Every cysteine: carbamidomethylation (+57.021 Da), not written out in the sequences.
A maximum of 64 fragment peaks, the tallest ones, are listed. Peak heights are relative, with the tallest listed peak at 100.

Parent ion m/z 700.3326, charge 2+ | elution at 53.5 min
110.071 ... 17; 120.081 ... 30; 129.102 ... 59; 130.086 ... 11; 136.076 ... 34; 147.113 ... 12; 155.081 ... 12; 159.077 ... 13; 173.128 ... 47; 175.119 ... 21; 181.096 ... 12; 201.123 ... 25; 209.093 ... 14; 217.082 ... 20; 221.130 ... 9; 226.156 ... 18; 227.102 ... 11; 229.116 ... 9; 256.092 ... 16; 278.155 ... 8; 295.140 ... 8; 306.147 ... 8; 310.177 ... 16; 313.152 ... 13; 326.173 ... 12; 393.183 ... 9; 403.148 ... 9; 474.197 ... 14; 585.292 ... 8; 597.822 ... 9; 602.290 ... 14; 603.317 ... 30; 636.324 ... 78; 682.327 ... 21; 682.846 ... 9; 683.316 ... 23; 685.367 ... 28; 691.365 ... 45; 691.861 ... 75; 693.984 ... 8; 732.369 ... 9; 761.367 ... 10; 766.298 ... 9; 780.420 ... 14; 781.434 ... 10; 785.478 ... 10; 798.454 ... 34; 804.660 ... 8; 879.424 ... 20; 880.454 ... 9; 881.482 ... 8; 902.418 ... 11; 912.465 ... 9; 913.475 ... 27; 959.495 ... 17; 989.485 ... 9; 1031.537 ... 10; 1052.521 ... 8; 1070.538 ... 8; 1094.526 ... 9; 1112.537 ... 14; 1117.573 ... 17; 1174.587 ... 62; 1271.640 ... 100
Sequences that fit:
1. (-17.03)-QPPSQFEPLDMK, 0.90
Formula: C63H94N14O20S | Monoisotopic mass: 1398.6490 Da | Mass error: +1.2 ppm | Intensity explained: 19% | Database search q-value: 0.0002 | Protein's organism: Homo sapiens | Order not shown by the fragments: Q1-P2, P8-D10
Identified fragments: y1 (147.113), y2 (278.155), y5 (603.317), y6 (732.369), y7 (879.424), y9 (1094.526), b2 (209.093), b3 (306.147), b4 (393.183), y1-H2O (129.102), y1-NH3 (130.086), b9-H2O (989.485), a2 (181.096), imm. F (120.081)

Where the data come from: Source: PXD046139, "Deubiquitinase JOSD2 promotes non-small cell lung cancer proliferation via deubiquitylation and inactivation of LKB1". Sample organism: Homo sapiens. Digestion was done with trypsin. Acquired on Q Exactive Plus with HCD.